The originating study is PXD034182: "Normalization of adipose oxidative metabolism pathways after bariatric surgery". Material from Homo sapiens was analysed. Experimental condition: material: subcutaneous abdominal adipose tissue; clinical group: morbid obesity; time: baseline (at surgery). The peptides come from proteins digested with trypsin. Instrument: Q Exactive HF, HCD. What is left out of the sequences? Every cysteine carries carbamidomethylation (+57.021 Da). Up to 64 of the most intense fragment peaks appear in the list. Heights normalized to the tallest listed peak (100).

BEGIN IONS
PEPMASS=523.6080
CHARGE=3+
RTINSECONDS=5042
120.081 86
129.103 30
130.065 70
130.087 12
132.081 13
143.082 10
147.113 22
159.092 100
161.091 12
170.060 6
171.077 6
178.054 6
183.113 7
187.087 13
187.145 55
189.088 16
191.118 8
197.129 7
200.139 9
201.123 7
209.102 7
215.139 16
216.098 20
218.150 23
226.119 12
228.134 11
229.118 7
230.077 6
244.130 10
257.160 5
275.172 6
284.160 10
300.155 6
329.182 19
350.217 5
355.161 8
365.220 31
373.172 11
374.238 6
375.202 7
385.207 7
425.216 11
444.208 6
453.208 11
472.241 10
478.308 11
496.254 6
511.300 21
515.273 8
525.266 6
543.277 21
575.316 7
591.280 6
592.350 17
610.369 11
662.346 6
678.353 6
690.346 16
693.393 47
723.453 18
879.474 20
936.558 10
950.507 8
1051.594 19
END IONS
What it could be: {"DKEVAFWTNLFAK": 0.99}
Mods: none
Elemental formula: C75H109N17O20
Protein: Liver carboxylesterase 1 (CES1, P23141)
Position in protein: 541-553
Organism: Homo sapiens
Neutral mass: 1567.802 Da
Order not fixed by the main ion series: D1-K2
Fragment annotation: imm. F at 120.081, y1-18 at 129.103, y1-17 at 130.087, y1 at 147.113, imm. W at 159.092, y3(2+) at 183.113, b3(2+) at 187.087, y2-18 at 200.139, y2-17 at 201.123, TN internal at 216.098, y2 at 218.150, b2-18 at 226.119, NL internal at 228.134, EV internal at 229.118, b2 at 244.130, EVA internal at 300.155, TNL internal at 329.182, b3-18 at 355.161, y3 at 365.220, b3 at 373.172, NLF internal at 375.202, b4 at 472.241, y4 at 478.308, b5-18 at 525.266, b5 at 543.277, y5-17 at 575.316, y5 at 592.350, b6 at 690.346, y6 at 693.393, y7 at 879.474
Further peaks fit a co-eluting peptide: STITLDGGVLVHVQK [z=3] - b2 at 189.088, y2 at 275.172, y3 at 374.238, y4 at 511.300, y5 at 610.369, y6 at 723.453, y9 at 936.558, y10 at 1051.594